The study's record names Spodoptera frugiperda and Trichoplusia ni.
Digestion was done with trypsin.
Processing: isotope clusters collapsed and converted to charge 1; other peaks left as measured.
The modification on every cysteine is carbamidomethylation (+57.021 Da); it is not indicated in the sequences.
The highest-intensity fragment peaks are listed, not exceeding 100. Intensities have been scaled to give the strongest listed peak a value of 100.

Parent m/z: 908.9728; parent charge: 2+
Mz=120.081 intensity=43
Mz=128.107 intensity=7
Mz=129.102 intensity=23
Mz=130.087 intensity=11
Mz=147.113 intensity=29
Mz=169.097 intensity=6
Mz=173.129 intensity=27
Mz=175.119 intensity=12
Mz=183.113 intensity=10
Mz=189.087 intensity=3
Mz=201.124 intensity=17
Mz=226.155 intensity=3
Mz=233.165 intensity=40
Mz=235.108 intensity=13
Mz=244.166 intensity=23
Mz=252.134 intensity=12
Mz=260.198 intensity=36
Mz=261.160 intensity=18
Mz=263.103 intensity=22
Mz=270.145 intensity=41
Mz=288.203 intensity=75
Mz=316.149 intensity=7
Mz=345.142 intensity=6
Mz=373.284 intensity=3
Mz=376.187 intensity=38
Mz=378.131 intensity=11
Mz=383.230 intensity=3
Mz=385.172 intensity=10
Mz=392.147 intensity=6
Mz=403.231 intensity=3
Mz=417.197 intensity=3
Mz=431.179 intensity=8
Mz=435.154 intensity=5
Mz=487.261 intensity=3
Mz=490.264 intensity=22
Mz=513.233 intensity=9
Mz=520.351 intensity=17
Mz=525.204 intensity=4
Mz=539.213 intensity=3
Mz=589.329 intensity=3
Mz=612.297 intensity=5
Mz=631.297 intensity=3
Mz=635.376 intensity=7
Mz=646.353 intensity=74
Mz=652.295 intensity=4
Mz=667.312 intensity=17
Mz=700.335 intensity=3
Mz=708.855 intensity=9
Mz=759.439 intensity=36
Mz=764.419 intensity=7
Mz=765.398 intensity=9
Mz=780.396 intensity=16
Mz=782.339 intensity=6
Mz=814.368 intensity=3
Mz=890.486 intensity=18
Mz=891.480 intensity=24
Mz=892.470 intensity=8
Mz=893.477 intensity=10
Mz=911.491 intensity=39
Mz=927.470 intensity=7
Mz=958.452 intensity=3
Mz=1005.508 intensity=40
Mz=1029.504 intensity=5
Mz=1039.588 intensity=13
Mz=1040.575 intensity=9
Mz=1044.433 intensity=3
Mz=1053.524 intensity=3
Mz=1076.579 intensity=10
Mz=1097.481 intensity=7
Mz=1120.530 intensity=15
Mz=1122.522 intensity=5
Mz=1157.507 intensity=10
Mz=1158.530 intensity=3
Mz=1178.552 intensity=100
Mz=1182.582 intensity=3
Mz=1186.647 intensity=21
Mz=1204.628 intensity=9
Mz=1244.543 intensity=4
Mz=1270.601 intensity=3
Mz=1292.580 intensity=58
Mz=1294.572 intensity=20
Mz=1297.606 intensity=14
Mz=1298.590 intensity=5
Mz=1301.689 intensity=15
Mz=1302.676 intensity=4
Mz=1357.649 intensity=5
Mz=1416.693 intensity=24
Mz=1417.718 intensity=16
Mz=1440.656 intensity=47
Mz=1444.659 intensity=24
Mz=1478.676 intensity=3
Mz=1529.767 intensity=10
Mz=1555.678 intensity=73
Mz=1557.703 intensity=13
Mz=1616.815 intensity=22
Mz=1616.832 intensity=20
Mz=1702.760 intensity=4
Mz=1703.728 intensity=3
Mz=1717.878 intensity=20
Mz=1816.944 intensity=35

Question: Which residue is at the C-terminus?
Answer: It is lysine (K).

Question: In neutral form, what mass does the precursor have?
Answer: The m/z less the proton mass (1.00728), all multiplied by 2, is 1815.931 Da.

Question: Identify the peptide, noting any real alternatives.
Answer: VTSIDDFKFEDFIIK (prob. 0.99)

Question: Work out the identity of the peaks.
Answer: 120.081 -> imm(F), 270.145 -> b(3)-H2O, 911.491 -> y(7), 376.187 -> int DFI, 260.198 -> y(2), 1816.944 -> p, 147.113 -> y(1), 173.129 -> a(2), 1416.693 -> y(11), 1444.659 -> b(12), 129.102 -> y(1)-H2O, 1616.815 -> y(13), 1186.647 -> y(9), 1717.878 -> y(14), 201.124 -> b(2), 520.351 -> y(4), 1301.689 -> y(10), 1297.606 -> b(11), 1039.588 -> y(8), 378.131 -> int DDF, 130.087 -> y(1)-NH3, 1529.767 -> y(12), 183.113 -> b(2)-H2O, 893.477 -> y(7)-H2O, 765.398 -> y(12)²⁺, 708.855 -> y(11)²⁺, 431.179 -> int SIDD, 635.376 -> y(5), 316.149 -> int SID, 764.419 -> y(6), 392.147 -> int FED, 1053.524 -> b(9), 631.297 -> b(6), 539.213 -> int FEDF, 373.284 -> y(3), 417.197 -> int TSID, 383.230 -> b(4)-H2O, 700.335 -> y(11)-NH3²⁺, 1182.582 -> b(10)

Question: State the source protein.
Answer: Thymidylate synthase (LOC113508501, A0A7E5X405, Trichoplusia ni), residues 271 to 285.

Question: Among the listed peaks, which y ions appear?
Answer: y1, y2, y3, y4, y5, y6, y7, y8, y9, y10, y11, y12, y13 and y14.

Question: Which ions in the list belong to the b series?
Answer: b2, b6, b9, b10, b11 and b12.